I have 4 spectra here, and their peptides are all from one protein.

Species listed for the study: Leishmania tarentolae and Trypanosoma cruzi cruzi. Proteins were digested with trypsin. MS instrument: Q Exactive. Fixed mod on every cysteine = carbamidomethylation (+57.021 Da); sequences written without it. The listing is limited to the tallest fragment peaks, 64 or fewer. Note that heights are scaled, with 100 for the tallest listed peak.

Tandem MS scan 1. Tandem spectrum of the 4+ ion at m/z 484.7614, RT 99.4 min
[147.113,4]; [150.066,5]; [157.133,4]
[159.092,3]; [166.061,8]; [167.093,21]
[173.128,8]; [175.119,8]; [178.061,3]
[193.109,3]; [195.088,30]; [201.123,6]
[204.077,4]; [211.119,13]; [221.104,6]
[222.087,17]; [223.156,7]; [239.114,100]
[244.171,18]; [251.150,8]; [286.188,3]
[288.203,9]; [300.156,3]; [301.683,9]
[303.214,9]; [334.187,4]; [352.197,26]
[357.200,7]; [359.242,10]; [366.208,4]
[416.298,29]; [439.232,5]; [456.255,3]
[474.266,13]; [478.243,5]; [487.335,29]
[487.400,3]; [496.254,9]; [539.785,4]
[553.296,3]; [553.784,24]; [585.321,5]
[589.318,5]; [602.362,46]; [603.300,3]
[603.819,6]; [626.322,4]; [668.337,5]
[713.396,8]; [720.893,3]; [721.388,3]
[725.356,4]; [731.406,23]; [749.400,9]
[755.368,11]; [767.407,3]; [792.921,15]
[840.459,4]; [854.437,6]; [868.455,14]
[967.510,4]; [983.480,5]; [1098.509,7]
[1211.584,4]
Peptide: THLSGPLRDEVEDALRK
Conf.: 99%
Matched peaks:
  147.113 y1
  173.128 LS-CO internal
  201.123 LS internal
  211.119 a2
  221.104 b2-H2O
  223.156 HL-CO internal
  239.114 b2
  244.171 y4++
  251.150 HL internal
  286.188 y2-NH3
  300.156 DAL internal
  301.683 y5++
  303.214 y2
  334.187 b3-H2O
  352.197 b3
  357.200 y6-H2O++
  366.208 y6++
  416.298 y3
  439.232 b4
  456.255 DALR internal
  478.243 b5-H2O
  487.335 y4
  496.254 b5
  553.784 b10++
  602.362 y5
  713.396 y6-H2O
  720.893 y12++
  721.388 y12++ M+1
  725.356 b13++
  731.406 y6
  749.400 y13++
  792.921 y14++
  840.459 y15-H2O++

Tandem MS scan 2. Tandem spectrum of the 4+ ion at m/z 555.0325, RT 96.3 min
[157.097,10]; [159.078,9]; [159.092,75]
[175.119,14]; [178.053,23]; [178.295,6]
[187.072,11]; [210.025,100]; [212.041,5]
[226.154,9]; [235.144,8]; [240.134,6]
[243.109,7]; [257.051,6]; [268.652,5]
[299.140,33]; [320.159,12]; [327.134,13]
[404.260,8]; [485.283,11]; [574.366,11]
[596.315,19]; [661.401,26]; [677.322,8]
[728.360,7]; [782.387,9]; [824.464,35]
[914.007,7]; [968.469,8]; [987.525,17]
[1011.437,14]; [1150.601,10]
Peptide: KPQNQWEGVYYYSGITKR
Conf.: 99%
Matched peaks:
  157.097 GV internal
  159.078 EG-CO internal
  159.092 imm. W
  175.119 y1
  187.072 EG internal
  226.154 b2
  243.109 QN internal
  299.140 YY-CO internal
  320.159 GVY internal
  327.134 YY internal
  404.260 y3
  574.366 y5
  596.315 b5
  661.401 y6
  782.387 b6
  824.464 y7
  968.469 b8
  987.525 y8
  1150.601 y9

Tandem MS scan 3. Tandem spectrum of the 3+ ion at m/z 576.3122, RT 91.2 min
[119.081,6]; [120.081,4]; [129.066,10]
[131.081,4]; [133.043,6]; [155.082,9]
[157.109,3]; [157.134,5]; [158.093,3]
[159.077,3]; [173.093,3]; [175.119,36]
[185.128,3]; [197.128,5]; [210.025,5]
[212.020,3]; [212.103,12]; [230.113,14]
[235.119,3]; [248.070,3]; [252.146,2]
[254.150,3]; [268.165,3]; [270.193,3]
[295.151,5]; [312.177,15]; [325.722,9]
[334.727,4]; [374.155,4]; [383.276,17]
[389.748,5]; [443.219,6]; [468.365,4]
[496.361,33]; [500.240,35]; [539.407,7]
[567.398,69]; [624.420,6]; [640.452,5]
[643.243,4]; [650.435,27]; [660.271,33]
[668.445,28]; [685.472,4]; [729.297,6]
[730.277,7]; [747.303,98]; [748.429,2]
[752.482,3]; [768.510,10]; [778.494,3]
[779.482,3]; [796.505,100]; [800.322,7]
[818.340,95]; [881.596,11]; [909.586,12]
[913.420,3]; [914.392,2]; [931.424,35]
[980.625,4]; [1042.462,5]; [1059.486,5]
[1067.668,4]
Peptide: RLLLATQLASCGMHR
Conf.: 99%
Matched peaks:
  131.081 AS-CO internal
  133.043 imm. C(cam)
  155.082 AT-H2O internal
  157.109 y1-H2O
  157.134 LA-CO internal
  158.093 y1-NH3
  159.077 AS internal
  173.093 AT internal
  175.119 y1
  185.128 LA internal
  212.103 TQ-H2O internal
  230.113 TQ internal
  248.070 SC internal
  270.193 b2
  295.151 y2-NH3
  312.177 y2
  325.722 b6-H2O++
  334.727 b6++
  374.155 y6++
  383.276 b3
  389.748 b7-H2O++
  443.219 y3
  468.365 a4
  496.361 b4
  500.240 y4
  539.407 a5
  567.398 b5
  640.452 a6
  643.243 y5-NH3
  650.435 b6-H2O
  660.271 y5
  668.445 b6
  729.297 y6-H2O
  730.277 y6-NH3
  747.303 y6
  768.510 a7
  778.494 b7-H2O
  779.482 b7-NH3
  796.505 b7
  800.322 y7-H2O
  818.340 y7
  881.596 a8
  909.586 b8
  913.420 y8-H2O
  914.392 y8-NH3
  931.424 y8
  980.625 b9
  1042.462 y9-NH3
  1059.486 y9

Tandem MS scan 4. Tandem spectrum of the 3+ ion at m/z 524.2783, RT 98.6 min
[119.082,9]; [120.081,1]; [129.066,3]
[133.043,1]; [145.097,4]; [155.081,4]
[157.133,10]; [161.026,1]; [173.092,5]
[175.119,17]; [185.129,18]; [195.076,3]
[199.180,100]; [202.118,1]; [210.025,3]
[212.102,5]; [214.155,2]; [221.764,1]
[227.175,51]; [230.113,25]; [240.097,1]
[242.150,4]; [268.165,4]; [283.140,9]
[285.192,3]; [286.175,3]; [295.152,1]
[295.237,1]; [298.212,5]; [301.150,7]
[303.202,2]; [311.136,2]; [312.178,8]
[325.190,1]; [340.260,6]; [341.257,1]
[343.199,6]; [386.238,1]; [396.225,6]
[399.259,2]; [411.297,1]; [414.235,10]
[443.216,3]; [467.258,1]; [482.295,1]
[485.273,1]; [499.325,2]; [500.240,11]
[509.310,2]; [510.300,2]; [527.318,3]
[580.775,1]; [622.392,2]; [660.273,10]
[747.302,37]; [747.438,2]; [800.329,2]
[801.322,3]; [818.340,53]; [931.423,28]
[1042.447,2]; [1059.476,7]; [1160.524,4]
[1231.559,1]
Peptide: LLLATQLASCGMHR
Conf.: 99%
Matched peaks:
  133.043 imm. C(cam)
  145.097 AT-CO internal
  155.081 AT-H2O internal
  157.133 LA-CO internal
  173.092 AT internal
  175.119 y1
  185.129 LA internal
  199.180 a2
  202.118 TQ-CO internal
  212.102 TQ-H2O internal
  214.155 QL-CO internal
  227.175 b2
  230.113 TQ internal
  242.150 QL internal
  268.165 LAT-H2O internal
  283.140 ATQ-H2O internal
  286.175 LAT internal
  295.152 y2-NH3
  298.212 LLA internal
  301.150 ATQ internal
  312.178 y2
  340.260 b3
  343.199 TQL internal
  399.259 LLAT internal
  411.297 b4
  414.235 LATQ internal
  443.216 y3
  500.240 y4
  580.775 y10++
  622.392 b6-H2O
  660.273 y5
  747.302 y6
  800.329 y7-H2O
  818.340 y7
  931.423 y8
  1042.447 y9-NH3
  1059.476 y9
  1160.524 y10
  1231.559 y11

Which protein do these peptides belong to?
Pentacotripeptide-repeat region of PRORP domain-containing protein (LtaPh_2904451, A0A640KL19, Leishmania tarentolae).

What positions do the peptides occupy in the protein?
KPQNQWEGVYYYSGITKR (26-43), RLLLATQLASCGMHR (88-102), LLLATQLASCGMHR (89-102), THLSGPLRDEVEDALRK (354-370).

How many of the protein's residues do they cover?
Of the 564 residues in the protein, the peptides cover 50, or 9%.